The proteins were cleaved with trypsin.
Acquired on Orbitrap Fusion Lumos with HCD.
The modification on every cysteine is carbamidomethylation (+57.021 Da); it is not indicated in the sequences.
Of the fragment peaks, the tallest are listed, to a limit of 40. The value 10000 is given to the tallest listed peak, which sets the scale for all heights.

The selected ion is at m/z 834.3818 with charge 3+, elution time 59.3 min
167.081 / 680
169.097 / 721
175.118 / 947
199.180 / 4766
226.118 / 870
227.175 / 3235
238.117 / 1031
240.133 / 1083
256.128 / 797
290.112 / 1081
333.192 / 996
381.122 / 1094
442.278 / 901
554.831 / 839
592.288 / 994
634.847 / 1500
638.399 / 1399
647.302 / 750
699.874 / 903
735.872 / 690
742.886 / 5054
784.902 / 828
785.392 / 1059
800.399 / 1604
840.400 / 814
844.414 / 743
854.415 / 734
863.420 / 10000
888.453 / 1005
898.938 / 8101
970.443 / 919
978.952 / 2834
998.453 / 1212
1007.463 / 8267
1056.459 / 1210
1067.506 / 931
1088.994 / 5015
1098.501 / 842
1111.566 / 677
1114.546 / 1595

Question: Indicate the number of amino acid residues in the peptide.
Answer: Residue count: 23.

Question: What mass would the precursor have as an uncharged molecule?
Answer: 2500.124 Da; that is (m/z − 1.00728) times 3.

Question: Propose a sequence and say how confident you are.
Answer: LLYGCAGS[+79.9663]DSECSAVGRPVPLGR (high)

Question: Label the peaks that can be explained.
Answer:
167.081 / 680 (n/a)
169.097 / 721 (n/a)
175.118 / 947 (y_1)
199.180 / 4766 (a_2)
226.118 / 870 (n/a)
227.175 / 3235 (b_2)
238.117 / 1031 (n/a)
240.133 / 1083 (n/a)
256.128 / 797 (n/a)
290.112 / 1081 (n/a)
333.192 / 996 (n/a)
381.122 / 1094 (int(YGC))
442.278 / 901 (y_4)
554.831 / 839 (y_11(2+))
592.288 / 994 (n/a)
634.847 / 1500 (y_12(2+))
638.399 / 1399 (y_6)
647.302 / 750 (n/a)
699.874 / 903 (n/a)
735.872 / 690 (n/a)
742.886 / 5054 (y_14(2+))
784.902 / 828 (n/a)
785.392 / 1059 (n/a)
800.399 / 1604 (y_15(2+))
840.400 / 814 (n/a)
844.414 / 743 (n/a)
854.415 / 734 (n/a)
863.420 / 10000 (y_17-H3PO4(2+))
888.453 / 1005 (n/a)
898.938 / 8101 (y_18-H3PO4(2+))
970.443 / 919 (n/a)
978.952 / 2834 (y_19-H3PO4(2+))
998.453 / 1212 (n/a)
1007.463 / 8267 (y_20-H3PO4(2+))
1056.459 / 1210 (y_20(2+))
1067.506 / 931 (n/a)
1088.994 / 5015 (y_21-H3PO4(2+))
1098.501 / 842 (n/a)
1111.566 / 677 (n/a)
1114.546 / 1595 (n/a)

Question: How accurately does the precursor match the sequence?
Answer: Computed m/z 834.3819, giving -0.2 ppm error.

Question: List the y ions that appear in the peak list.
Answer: y1, y4, y6, y11, y12, y14, y15 and y20.

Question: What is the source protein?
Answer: Dapper homolog 3 (Dact3, Q0PHV7), residues 489 to 511.

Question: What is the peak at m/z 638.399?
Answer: The identity of the m/z 638.399 peak is y_6: the last 6 residues (PVPLGR), charge 1+.